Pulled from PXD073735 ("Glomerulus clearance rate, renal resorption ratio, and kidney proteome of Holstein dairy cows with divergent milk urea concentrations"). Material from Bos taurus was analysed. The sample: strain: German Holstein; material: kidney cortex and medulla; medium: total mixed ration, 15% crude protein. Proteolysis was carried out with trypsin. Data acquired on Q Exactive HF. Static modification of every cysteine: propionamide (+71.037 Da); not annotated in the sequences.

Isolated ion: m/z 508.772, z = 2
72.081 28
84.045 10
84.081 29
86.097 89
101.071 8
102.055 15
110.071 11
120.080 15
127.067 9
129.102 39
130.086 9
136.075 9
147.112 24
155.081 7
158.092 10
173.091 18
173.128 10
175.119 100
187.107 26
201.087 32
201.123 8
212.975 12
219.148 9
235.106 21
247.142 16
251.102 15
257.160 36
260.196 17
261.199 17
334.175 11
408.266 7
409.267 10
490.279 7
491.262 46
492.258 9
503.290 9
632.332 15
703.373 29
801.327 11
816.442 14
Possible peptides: {"AEIAEIQSR": 0.99}
Modifications: none | Share of listed intensity explained: 43% | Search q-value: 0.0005 | Observed mass: 1015.529 Da
Annotation: 175.119 is y(1); 86.097 is imm. L/I; 201.087 is b(2); 703.373 is y(6); 173.091 is a(2); 102.055 is imm. E; 632.332 is y(5); 816.442 is y(7); 158.092 is y(1)-17; 84.045 is imm. E-18; 503.290 is y(4); 101.071 is imm. Q